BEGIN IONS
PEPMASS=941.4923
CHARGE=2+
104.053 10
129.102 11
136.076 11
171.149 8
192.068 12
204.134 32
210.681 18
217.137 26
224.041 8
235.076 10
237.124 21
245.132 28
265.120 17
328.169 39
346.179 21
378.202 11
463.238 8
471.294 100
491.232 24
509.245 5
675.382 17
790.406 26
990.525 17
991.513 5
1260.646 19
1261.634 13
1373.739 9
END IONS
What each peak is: 204.13 -> y2 +GK; 471.29 -> y5 +PGI; 675.38 -> y7 +GF; 790.41 -> y8 +N[+0.9840]; 990.53 -> y10 +TV; 1260.65 -> y13 +GNV; 1373.74 -> y14 +I; 245.13 -> b2 +ML; 346.18 -> b3 +T; 509.25 -> b4 +Y; 129.10 -> y1-H2O; 328.17 -> b3-H2O; 491.23 -> b4-H2O; 217.14 -> a2; 237.12 -> TY-CO internal; 265.12 -> TY internal; 378.20 -> LTY internal; 104.05 -> imm. M; 136.08 -> imm. Y
Leading candidate: MLTYIGNVTVN[+0.9840]GFPGIGK - 99%
Mods: deamidation on N11
Chemical formula: C86H136N20O25S
Bonds covered: 9 of 17
Source protein: Pyruvate carboxylase (pyc, Q9KWU4)
Protein's organism: Bacillus subtilis
Order not fixed by the main ion series: M1-L2, G6-V8, T9-V10, G12-F13, P14-I16, G17-K18

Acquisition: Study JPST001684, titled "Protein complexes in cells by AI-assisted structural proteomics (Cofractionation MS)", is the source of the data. Sample organism: Bacillus subtilis subsp. subtilis str. 168. Experimental condition: strain: 168. The protease here was trypsin. Instrument = Q Exactive.